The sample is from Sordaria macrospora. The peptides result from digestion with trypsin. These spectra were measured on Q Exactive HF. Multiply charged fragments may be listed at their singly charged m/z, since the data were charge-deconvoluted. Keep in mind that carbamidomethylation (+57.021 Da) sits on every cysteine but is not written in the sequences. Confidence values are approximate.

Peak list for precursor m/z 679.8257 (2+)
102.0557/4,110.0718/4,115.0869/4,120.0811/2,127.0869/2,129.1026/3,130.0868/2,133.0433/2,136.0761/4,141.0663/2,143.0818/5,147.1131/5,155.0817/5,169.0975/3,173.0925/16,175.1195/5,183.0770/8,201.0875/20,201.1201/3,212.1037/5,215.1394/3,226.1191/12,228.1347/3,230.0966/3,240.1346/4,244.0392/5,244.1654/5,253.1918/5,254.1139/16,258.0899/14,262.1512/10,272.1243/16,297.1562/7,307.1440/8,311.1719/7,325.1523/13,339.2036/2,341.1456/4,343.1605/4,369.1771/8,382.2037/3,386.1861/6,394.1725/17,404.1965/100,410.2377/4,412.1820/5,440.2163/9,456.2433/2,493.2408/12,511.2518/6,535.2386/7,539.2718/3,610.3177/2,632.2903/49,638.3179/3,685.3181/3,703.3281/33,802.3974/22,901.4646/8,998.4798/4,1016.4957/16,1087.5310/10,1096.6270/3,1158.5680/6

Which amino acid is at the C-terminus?
Lysine (K)

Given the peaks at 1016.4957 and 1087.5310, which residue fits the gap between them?
A difference of 71.0353 is observed; it matches alanine (A), residue mass 71.0371.

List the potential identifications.
EAAAS[+27.9949]VVAPMPCK [0.90]

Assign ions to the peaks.
102.06 (a1); 115.09 (int AA-CO); 129.10 (y1-H2O); 130.09 (y1-NH3); 133.04 (C(cam) immonium); 143.08 (int AA); 147.11 (y1); 169.10 (int AP); 173.09 (a2); 183.08 (b2-H2O); 201.09 (b2); 230.10 (int PC-CO); 254.11 (b3-H2O); 258.09 (int PC); 272.12 (b3); 307.14 (y2); 325.15 (b4-H2O); 343.16 (b4); 386.19 (y3-H2O); 404.20 (y3); 535.24 (y4); 632.29 (y5); 638.32 (b7-H2O); 703.33 (y6); 802.40 (y7); 901.46 (y8); 998.48 (y9-H2O); 1016.50 (y9); 1087.53 (y10); 1158.57 (y11)

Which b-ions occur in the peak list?
b2, b3 and b4.

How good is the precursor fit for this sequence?
Against the calculated m/z of 679.8258, the error is -0.1 ppm.